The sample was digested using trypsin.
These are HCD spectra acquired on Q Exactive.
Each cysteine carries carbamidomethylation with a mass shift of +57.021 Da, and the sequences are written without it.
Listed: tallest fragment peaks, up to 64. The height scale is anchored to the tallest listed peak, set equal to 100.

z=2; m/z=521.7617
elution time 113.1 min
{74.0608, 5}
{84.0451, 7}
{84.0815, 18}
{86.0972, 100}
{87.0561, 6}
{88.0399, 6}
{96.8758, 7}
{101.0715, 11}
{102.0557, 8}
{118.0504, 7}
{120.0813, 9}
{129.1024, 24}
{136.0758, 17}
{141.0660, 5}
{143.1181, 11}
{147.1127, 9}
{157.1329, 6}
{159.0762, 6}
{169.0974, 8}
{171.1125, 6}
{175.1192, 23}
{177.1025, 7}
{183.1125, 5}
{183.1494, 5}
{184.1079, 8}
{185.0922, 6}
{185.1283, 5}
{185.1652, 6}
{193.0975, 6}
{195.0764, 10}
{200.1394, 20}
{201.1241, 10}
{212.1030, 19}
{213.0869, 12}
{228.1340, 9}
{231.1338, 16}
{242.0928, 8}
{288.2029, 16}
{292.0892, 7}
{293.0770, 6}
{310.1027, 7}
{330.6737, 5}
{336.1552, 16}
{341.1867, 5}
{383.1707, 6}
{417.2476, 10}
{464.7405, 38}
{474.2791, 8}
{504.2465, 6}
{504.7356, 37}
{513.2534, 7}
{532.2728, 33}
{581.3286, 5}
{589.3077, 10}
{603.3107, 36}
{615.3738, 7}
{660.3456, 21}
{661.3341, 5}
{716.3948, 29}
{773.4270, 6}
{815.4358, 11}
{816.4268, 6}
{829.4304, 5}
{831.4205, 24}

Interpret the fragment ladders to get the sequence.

Converting the precursor at m/z 521.7617 (2+) to neutral mass gives 1041.509 Da.

y series, reading in from the C-terminus, initial value water plus a proton (19.018):
y1 175.1192: +156.1014 = R
y2 288.2029: +113.0837 = L/I
y3 417.2476: +129.0447 = E
y4 532.2728: +115.0252 = D
y5 603.3107: +71.0379 = A
y6 716.3948: +113.0841 = L/I
y7 831.4205: +115.0257 = D
The whole peptide (MH+) lies 211.10 above the last y ion, matching perhaps N + P (order unknown)

These singly charged ions give only part of the sequence: [211.10]DLADELR. Each L may be isoleucine.

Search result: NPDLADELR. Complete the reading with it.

211.10 Da is NP, whose residues add up to 211.096.
The peptide's calculated mass is 1041.509 Da.

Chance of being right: 0.99
Fragment annotation: 175.1192 y1+, 288.2029 y2+, 417.2476 y3+, 532.2728 y4+, 603.3107 y5+, 716.3948 y6+, 831.4205 y7+, 464.7405 y8++, 212.1030 b2+, 195.0764 b2-NH3+, 310.1027 b3-NH3+, 87.0561 a1+, 184.1079 a2+, 513.2534 precursor-NH3++, 157.1329 internal LA-CO, 185.0922 internal PD-CO, 185.1283 internal LA, 213.0869 internal PD, 84.0451 immonium E-H2O, 86.0972 immonium L/I, 88.0399 immonium D, 102.0557 immonium E